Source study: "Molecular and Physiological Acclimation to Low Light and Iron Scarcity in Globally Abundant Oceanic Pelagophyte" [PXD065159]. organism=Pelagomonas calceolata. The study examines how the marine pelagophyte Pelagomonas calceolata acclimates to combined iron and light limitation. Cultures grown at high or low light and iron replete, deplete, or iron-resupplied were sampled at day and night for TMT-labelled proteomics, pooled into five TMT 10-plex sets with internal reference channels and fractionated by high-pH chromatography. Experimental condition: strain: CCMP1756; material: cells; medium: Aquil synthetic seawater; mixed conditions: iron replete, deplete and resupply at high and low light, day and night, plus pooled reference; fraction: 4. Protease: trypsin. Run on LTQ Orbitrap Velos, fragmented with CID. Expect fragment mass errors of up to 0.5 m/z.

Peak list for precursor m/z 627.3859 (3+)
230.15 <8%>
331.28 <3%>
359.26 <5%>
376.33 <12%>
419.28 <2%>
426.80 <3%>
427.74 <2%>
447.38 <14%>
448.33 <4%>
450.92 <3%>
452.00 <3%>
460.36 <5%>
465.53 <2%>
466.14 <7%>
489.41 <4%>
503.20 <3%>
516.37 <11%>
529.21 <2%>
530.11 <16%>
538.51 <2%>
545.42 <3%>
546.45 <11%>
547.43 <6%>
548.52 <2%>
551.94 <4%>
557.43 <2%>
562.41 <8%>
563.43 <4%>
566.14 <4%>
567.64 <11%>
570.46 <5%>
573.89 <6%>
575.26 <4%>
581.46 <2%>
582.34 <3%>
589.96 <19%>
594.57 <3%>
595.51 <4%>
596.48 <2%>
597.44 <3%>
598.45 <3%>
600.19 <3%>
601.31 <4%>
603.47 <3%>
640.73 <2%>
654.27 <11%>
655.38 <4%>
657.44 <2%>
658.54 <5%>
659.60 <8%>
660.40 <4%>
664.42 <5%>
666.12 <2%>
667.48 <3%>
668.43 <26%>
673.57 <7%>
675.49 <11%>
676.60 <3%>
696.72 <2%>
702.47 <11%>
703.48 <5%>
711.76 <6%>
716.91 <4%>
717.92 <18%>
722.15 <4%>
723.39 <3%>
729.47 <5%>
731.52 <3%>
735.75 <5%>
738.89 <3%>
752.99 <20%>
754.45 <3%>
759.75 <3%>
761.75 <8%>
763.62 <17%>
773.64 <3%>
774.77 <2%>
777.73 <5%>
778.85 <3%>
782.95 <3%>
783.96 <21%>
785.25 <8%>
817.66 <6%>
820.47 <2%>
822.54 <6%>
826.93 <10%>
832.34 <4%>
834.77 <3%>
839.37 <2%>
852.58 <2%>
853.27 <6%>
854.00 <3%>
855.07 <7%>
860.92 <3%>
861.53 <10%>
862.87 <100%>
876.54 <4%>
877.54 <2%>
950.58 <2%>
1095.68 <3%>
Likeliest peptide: (+229.16)-ETLK(+229.16)QFEVAK(+229.16) (prob. 0.99)
Modifications: a TMT 6/10/11-plex tag on the N-terminus, a TMT 6/10/11-plex tag on K4 and a TMT 6/10/11-plex tag on K10
Molecular formula: C78[13C]12H149N16[15N]3O23
Monoisotopic mass: 1879.1387 Da
Order taken from the database: none
Interpreted peaks:
mz,ion
717.92,b8^2
530.11,b5^2
447.38,y2
376.33,y1
546.45,y3
675.49,y4
654.27,y7^2
761.75,y9^2
822.54,y5
460.36,b2
448.33,y2 13C
676.60,y4 13C
545.42,a3
331.28,a1
950.58,y6